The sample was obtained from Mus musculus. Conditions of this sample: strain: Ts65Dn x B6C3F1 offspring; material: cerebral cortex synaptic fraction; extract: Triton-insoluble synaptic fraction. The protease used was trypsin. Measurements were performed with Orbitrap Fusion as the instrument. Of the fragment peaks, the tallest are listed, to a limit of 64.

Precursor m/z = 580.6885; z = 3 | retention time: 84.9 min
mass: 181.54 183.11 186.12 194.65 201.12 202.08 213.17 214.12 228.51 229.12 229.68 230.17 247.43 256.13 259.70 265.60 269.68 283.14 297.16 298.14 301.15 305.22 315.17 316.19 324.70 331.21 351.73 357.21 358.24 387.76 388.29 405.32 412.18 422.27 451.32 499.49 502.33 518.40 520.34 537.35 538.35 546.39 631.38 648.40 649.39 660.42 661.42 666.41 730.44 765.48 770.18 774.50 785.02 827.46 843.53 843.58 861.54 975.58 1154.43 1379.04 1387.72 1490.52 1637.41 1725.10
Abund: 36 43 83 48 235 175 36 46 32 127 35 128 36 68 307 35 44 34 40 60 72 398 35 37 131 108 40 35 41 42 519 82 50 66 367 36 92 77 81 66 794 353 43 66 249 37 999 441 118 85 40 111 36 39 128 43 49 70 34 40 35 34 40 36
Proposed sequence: K[TMTpro]LDLSNVQSK[TMTpro]
Conf.: 0.98
Other contenders: none found
Share of listed intensity explained: 71%; Backbone bonds with an ion: 8 of 9; Residues the ladder does not order: K1-L2
Ion assignments: [(183.11, "int(LS-H2O)"), (186.12, "int(NV-CO)"), (201.12, "int(LS)"), (202.08, "int(SN)"), (214.12, "int(NV)"), (229.12, "int(LD)"), (269.68, "y_2++"), (283.14, "int(SNV-H2O)"), (297.16, "int(LSN-H2O)"), (301.15, "int(SNV)"), (305.22, "cleaved tag"), (315.17, "int(LSN)"), (324.70, "y_3-H2O++"), (331.21, "b_3++"), (387.76, "b_4++"), (405.32, "a_1"), (422.27, "b_5-H2O++"), (451.32, "y_1"), (518.40, "a_2"), (520.34, "y_2-H2O"), (538.35, "y_2"), (546.39, "b_2"), (648.40, "y_3-H2O"), (649.39, "y_3-NH3"), (661.42, "b_3"), (666.41, "y_3"), (765.48, "y_4"), (774.50, "b_4"), (843.53, "b_5-H2O"), (861.54, "b_5"), (975.58, "b_6")]